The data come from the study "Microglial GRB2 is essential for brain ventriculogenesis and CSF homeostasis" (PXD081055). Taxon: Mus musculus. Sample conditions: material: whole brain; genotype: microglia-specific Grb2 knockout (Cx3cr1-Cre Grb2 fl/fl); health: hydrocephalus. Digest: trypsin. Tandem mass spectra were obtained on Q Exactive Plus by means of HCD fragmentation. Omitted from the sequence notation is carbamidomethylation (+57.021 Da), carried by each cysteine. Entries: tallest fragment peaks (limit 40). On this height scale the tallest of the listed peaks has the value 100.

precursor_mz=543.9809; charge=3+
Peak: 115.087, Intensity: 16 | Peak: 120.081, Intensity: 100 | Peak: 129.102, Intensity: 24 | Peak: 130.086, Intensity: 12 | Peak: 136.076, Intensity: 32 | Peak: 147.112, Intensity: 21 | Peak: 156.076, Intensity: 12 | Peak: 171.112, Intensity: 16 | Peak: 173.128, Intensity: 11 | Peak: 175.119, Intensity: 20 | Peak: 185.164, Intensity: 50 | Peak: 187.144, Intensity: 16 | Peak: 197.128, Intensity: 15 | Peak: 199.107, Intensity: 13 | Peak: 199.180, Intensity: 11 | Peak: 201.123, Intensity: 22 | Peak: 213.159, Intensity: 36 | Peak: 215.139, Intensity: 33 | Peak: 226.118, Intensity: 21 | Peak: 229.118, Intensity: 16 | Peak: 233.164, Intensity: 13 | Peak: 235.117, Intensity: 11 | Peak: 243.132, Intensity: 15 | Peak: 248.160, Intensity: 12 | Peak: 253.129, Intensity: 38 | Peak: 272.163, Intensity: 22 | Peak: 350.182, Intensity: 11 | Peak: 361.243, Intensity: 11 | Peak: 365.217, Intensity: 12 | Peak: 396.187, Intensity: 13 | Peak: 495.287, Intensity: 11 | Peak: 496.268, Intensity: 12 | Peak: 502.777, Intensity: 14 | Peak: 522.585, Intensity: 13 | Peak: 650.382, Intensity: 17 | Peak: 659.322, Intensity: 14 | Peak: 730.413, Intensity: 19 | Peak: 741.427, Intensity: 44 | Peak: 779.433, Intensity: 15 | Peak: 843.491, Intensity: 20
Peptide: QLSIALPQEFAALTK, probability 90%
Calculated mass: 1628.9138 Da | Precursor error: +4.4 ppm | Share of listed intensity explained: 30% | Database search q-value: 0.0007 | Source protein: Liprin-alpha-3 (Ppfia3, P60469) | Protein positions: 73-87 | Neutral mass: 1628.921 Da | Order not fixed by the main ion series: Q1-L6, P7-Q8, F10-A12
Labelled peaks:
Peak: 115.087, Intensity: 16 ? | Peak: 120.081, Intensity: 100 imm. F | Peak: 129.102, Intensity: 24 y1-H2O | Peak: 130.086, Intensity: 12 y1-NH3 | Peak: 136.076, Intensity: 32 ? | Peak: 147.112, Intensity: 21 y1 | Peak: 156.076, Intensity: 12 ? | Peak: 171.112, Intensity: 16 ? | Peak: 173.128, Intensity: 11 ? | Peak: 175.119, Intensity: 20 ? | Peak: 185.164, Intensity: 50 ? | Peak: 187.144, Intensity: 16 ? | Peak: 197.128, Intensity: 15 ? | Peak: 199.107, Intensity: 13 ? | Peak: 199.180, Intensity: 11 ? | Peak: 201.123, Intensity: 22 ? | Peak: 213.159, Intensity: 36 ? | Peak: 215.139, Intensity: 33 ? | Peak: 226.118, Intensity: 21 ? | Peak: 229.118, Intensity: 16 ? | Peak: 233.164, Intensity: 13 ? | Peak: 235.117, Intensity: 11 ? | Peak: 243.132, Intensity: 15 ? | Peak: 248.160, Intensity: 12 y2 | Peak: 253.129, Intensity: 38 ? | Peak: 272.163, Intensity: 22 ? | Peak: 350.182, Intensity: 11 ? | Peak: 361.243, Intensity: 11 y3 | Peak: 365.217, Intensity: 12 ? | Peak: 396.187, Intensity: 13 ? | Peak: 495.287, Intensity: 11 b5-H2O | Peak: 496.268, Intensity: 12 b5-NH3 | Peak: 502.777, Intensity: 14 y9^2+ | Peak: 522.585, Intensity: 13 ? | Peak: 650.382, Intensity: 17 y6 | Peak: 659.322, Intensity: 14 ? | Peak: 730.413, Intensity: 19 ? | Peak: 741.427, Intensity: 44 ? | Peak: 779.433, Intensity: 15 y7 | Peak: 843.491, Intensity: 20 ?